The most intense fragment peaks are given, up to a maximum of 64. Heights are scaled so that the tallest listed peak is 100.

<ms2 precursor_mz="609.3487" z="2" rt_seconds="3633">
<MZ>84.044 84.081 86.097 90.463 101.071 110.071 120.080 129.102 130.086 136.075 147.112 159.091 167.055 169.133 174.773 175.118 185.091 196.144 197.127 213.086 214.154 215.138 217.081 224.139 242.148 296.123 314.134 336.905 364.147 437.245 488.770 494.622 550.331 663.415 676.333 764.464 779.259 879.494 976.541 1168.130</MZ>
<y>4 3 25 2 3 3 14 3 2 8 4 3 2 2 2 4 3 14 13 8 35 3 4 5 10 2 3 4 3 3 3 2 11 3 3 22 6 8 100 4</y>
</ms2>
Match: QLPDTILVYR
Match probability: 99%
Formula: C56H92N14O16
Monoisotopic mass: 1216.6816 Da
Precursor mass error: +1.0 ppm
Matched intensity: 79%
Bond coverage: 7 of 9
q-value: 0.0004
Residues the ladder does not order: Q1-L2, V8-Y9
Annotated peaks: immonium Q-NH3 84.044, immonium L/I 86.097, a1 101.071, immonium Y 136.075, y1 175.118, internal PD-CO 185.091, internal TI-H2O 197.127, internal PD 213.086, a2 214.154, internal TI 215.138, internal DT 217.081, b2-H2O 224.139, b2 242.148, internal PDT-H2O 296.123, internal PDT 314.134, y3 437.245, y8++ 488.770, y4 550.331, y5 663.415, y6 764.464, y7 879.494, y8 976.541

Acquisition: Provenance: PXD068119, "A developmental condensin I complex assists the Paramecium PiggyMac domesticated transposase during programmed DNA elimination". Species of origin: Paramecium tetraurelia. Cleaved with trypsin. Spectrometer: timsTOF Pro 2.